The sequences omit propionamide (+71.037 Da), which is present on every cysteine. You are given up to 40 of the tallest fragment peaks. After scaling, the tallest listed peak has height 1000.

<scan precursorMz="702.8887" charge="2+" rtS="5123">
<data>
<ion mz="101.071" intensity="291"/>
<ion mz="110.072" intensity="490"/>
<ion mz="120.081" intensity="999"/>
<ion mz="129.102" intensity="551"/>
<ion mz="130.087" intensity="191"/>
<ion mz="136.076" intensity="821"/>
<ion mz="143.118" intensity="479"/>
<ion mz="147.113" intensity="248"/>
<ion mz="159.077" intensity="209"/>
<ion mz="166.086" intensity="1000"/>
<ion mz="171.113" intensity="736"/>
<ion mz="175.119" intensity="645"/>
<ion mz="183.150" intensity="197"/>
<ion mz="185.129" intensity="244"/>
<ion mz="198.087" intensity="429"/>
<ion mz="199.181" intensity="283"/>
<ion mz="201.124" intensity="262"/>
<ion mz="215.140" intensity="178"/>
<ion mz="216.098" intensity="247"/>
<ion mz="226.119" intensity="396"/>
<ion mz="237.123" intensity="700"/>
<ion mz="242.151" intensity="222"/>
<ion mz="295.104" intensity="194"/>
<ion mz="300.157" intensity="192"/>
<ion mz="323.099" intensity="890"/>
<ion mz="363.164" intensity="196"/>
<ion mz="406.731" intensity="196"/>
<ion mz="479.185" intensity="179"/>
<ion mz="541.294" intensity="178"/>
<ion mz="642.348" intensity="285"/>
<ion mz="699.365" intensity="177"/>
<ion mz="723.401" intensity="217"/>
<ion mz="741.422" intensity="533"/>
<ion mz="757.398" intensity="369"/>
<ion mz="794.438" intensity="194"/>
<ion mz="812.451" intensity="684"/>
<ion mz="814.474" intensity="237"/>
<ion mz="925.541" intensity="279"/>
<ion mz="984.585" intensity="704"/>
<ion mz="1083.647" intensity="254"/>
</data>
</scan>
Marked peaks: y1 = 166.09, y2 = 237.12, b2 = 171.11, b6 = 541.29, b8 = 741.42, b9 = 812.45, b10 = 925.54, y4-H2O = 363.16, b8-H2O = 723.40, b9-H2O = 794.44, a2 = 143.12, int. GSA-H2O = 198.09, int. GSA = 216.10, int. ALD = 300.16, immonium F = 120.08
Likeliest peptide: VALDAASLALVGSAF 99%
Modified residues: none
Monoisotopic mass: 1403.7660 Da
Error: -2.3 ppm
Intensity explained: 45%
Bond coverage: 7 of 14
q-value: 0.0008
Source protein: Solute carrier family 26 member 1 (SLC26A1, A0A3Q1M3P2)
Position in protein: 485-499
Observed mass: 1403.763 Da
Specificity: one end was not made by the enzyme
Order not shown by the fragments: V1-A2, L3-A6, S7-L8, V11-S13

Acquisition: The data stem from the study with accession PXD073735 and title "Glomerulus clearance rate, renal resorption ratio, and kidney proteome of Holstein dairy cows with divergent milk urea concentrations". The sample was prepared from Bos taurus. Digested with trypsin. Analysis was carried out on Q Exactive HF.